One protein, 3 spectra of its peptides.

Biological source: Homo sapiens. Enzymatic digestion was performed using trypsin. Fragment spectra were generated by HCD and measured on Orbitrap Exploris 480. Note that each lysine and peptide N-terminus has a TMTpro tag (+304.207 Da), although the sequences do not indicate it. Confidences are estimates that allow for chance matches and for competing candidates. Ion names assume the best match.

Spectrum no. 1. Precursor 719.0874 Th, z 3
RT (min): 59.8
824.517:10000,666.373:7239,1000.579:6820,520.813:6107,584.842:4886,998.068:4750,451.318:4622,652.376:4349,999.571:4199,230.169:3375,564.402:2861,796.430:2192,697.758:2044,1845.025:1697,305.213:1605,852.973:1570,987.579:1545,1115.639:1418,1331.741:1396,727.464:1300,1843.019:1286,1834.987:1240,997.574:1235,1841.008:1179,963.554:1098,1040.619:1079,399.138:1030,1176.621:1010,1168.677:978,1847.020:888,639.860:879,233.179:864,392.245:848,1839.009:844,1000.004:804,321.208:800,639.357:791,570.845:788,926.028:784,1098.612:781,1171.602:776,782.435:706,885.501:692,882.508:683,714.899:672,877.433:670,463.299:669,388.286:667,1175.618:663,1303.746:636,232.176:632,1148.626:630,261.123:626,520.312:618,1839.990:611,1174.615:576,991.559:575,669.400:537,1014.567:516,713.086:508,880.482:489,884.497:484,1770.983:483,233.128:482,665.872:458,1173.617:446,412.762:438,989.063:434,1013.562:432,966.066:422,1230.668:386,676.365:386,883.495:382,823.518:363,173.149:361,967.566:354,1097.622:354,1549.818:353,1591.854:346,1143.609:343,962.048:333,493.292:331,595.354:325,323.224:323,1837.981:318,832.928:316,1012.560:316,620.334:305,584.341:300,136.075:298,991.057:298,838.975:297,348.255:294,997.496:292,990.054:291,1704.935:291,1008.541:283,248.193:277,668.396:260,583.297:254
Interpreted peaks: y(4) = 824.517, b(6)²⁺ = 666.373, b(4)²⁺ = 520.813, b(5)²⁺ = 584.842, y(1) = 451.318, y(2) = 564.402, b(8)²⁺ = 796.430, intact tag = 305.213, b(9)²⁺ = 852.973, y(5) = 987.579, y(6) = 1115.639, b(6) = 1331.741, y(3) = 727.464, b(4) = 1040.619, b(5) = 1168.677, b(1) = 392.245, y(6)-NH3 = 1098.612, y(9)²⁺ = 882.508, b(7)²⁺ = 714.899, b(3)²⁺ = 463.299, a(6) = 1303.746, int YP = 261.123, prec-H2O³⁺ = 713.086, int YP-CO = 233.128, y(4)²⁺ = 412.762, y(7) = 1230.668, b(8) = 1591.854, b(2) = 493.292, imm Y = 136.075, b(9) = 1704.935
Rank 1: STKDQYPYLK [0.99]

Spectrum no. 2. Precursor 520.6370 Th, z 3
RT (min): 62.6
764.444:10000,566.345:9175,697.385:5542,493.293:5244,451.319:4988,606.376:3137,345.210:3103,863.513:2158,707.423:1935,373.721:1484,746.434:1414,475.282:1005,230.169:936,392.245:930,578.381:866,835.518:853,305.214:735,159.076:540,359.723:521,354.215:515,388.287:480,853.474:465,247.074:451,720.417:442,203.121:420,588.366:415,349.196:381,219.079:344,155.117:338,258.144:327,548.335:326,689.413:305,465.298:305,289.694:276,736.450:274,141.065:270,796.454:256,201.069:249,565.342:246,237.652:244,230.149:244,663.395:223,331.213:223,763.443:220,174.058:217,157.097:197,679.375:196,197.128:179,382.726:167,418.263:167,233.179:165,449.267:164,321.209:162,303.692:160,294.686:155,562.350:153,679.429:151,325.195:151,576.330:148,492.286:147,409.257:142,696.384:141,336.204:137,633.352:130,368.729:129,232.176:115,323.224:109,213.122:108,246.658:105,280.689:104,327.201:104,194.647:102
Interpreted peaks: b(5) = 764.444, y(2) = 566.345, y(3) = 697.385, b(2) = 493.293, y(1) = 451.319, b(3) = 606.376, b(6) = 863.513, b(4) = 707.423, b(5)-H2O = 746.434, b(2)-H2O = 475.282, b(1) = 392.245, a(3) = 578.381, a(6) = 835.518, intact tag = 305.214, int TG = 159.076, y(5) = 853.474, int MD = 247.074, b(3)-H2O = 588.366, y(3)²⁺ = 349.196, int MD-CO = 219.079, int TGV = 258.144, y(2)-H2O = 548.335, b(4)-H2O = 689.413, a(2) = 465.298, a(5) = 736.450, int TG-H2O = 141.065, y(4) = 796.454, int GV = 157.097, y(3)-H2O = 679.375, a(4) = 679.429
Rank 1: STITGVMDK [0.99]

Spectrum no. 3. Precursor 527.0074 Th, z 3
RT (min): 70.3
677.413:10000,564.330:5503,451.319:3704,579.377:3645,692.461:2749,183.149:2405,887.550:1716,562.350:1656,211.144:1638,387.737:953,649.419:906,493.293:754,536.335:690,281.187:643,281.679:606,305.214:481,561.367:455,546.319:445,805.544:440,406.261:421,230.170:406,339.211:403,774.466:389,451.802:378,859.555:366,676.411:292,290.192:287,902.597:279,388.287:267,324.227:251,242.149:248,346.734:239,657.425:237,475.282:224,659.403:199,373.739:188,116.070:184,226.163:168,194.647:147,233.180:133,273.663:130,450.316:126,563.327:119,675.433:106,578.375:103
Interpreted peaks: b(4) = 677.413, b(3) = 564.330, y(1) = 451.319, y(2) = 579.377, y(3) = 692.461, int LP-CO = 183.149, b(6) = 887.550, y(2)-NH3 = 562.350, int LP = 211.144, a(4) = 649.419, b(2) = 493.293, a(3) = 536.335, y(2)-NH3²⁺ = 281.679, intact tag = 305.214, y(2)-H2O = 561.367, b(3)-H2O = 546.319, y(4) = 805.544, b(1) = 406.261, b(5) = 774.466, y(5)²⁺ = 451.802, a(6) = 859.555, y(2)²⁺ = 290.192, y(5) = 902.597, int LPI = 324.227, int IQ = 242.149, y(3)²⁺ = 346.734, b(2)-H2O = 475.282, b(4)-H2O = 659.403, y(1)²⁺ = 226.163, y(3)-NH3 = 675.433, y(8)-H2O²⁺ = 578.375
Rank 1: TSALPIIQK [0.99]

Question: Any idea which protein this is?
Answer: Perilipin-2 (PLIN2, Q99541).

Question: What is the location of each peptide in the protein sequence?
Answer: STKDQYPYLK (35-44), TSALPIIQK (63-71), STITGVMDK (132-140).

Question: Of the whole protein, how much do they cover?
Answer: Coverage: 28 of 437 residues, 6%.